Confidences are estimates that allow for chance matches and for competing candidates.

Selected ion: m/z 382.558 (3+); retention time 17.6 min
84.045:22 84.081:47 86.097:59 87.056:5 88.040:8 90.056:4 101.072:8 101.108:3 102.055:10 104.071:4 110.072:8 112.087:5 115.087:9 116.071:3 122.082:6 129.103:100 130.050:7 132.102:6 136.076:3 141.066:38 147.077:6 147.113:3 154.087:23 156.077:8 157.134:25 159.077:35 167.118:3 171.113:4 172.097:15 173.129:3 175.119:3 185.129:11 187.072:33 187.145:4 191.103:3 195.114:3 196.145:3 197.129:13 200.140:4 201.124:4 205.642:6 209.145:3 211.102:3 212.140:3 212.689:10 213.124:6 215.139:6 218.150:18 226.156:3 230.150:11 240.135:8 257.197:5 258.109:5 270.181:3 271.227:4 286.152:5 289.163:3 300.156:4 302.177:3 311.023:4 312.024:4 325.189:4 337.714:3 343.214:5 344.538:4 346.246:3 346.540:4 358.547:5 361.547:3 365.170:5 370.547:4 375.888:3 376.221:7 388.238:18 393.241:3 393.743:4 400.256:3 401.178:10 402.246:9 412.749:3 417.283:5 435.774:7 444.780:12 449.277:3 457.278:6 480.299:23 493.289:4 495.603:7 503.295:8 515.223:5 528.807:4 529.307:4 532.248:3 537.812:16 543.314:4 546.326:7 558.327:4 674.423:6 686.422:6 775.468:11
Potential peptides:
1. ADAITKEAKKA (prob. 0.99)
Modifications: none
Calculated mass: 1144.6452 Da
Share of listed intensity explained: 42%
Cleavages seen: 10 of 10
Protein match: Receptor expression-enhancing protein 5 (REEP5, Q00765)
Protein positions: 167-177
Taxon: Homo sapiens
Measured neutral mass: 1144.652 Da
Annotated peaks: {"imm E-H2O": 84.045, "imm K-NH3": 84.081, "imm L/I": 86.097, "imm D": 88.040, "y1": 90.056, "imm K": 101.108, "imm E": 102.055, "a2": 159.077, "b2": 187.072, "y2-H2O": 200.140, "y2-NH3": 201.124, "y4++": 209.145, "y2": 218.150, "b3": 258.109, "DAI internal": 300.156, "y6++": 337.714, "y3": 346.246, "y7++": 388.238, "y4-NH3": 400.256, "y4": 417.283, "y8-H2O++": 435.774, "y8++": 444.780, "KEAK internal": 457.278, "y9++": 480.299, "b10++": 528.807, "b10++ M+1": 529.307, "y10++": 537.812, "y5": 546.326, "y6": 674.423, "y7": 775.468}
Looks chimeric with: REDNQTNRL, charge 3, m/z 382.53; its peaks: y1 132.102, b2 286.152, b3 401.178, y3 402.246, y4 503.295, b4 515.223

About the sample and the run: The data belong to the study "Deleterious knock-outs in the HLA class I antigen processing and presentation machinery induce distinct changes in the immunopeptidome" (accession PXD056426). Species of origin: Homo sapiens. HLA-I complexes immunoprecipitated with cross-linked W6/32 antibody from 10^8 cells, C18 desalting, iRT spike-in; Easy-nLC 1200 with 450 mm C18 column, 120 min gradient, Q Exactive HF-X, DDA Top20 and DIA. Conditions of this sample: strain: HAP1; material: cultured cells; extract: HLA class I immunopeptides (W6/32 immunoprecipitation). Protease digestion: not performed. Acquired with HCD fragmentation.